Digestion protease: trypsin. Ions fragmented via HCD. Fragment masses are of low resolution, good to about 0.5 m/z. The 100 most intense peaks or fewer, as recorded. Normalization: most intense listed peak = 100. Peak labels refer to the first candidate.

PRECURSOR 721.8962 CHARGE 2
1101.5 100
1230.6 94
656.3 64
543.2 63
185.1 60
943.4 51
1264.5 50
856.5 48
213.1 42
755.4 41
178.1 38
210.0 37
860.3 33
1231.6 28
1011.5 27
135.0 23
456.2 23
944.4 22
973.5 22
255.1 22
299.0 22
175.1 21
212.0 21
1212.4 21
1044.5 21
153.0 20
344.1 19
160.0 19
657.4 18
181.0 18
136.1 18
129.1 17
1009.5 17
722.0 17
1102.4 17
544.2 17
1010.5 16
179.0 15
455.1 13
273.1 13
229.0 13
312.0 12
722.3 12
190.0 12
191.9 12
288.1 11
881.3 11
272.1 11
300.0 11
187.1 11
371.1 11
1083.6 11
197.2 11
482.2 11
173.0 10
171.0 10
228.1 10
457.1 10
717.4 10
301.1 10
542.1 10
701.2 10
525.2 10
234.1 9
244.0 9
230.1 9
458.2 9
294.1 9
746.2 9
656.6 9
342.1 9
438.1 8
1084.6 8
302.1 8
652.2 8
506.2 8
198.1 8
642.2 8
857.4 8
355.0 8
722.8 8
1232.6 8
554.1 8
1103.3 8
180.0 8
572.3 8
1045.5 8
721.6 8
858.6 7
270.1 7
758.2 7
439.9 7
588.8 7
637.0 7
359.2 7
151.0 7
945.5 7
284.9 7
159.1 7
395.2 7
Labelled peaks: 175.1 (y1), 272.1 (y2), 359.2 (y3), 456.2 (y4), 543.2 (y5), 656.3 (y6), 755.4 (y7), 856.5 (y8), 943.4 (y9), 1044.5 (y10), 1101.5 (y11), 1230.6 (y12), 213.1 (b2), 342.1 (b3), 438.1 (y4-H2O), 525.2 (y5-H2O), 482.2 (b5-H2O), 185.1 (a2), 371.1 (a4), 544.2 (y5 isotope), 857.4 (y8 isotope), 944.4 (y9 isotope), 1045.5 (y10 isotope), 1102.4 (y11 isotope), 1231.6 (y12 isotope)
Ranking: {"LVEGTSTVISPSPR": "very high"}
Calculated mass: 1441.7777 Da; Intensity explained: 44%; Backbone bonds with an ion: 12 of 13; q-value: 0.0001; Observed mass: 1441.778 Da; Residues the ladder does not order: L1-V2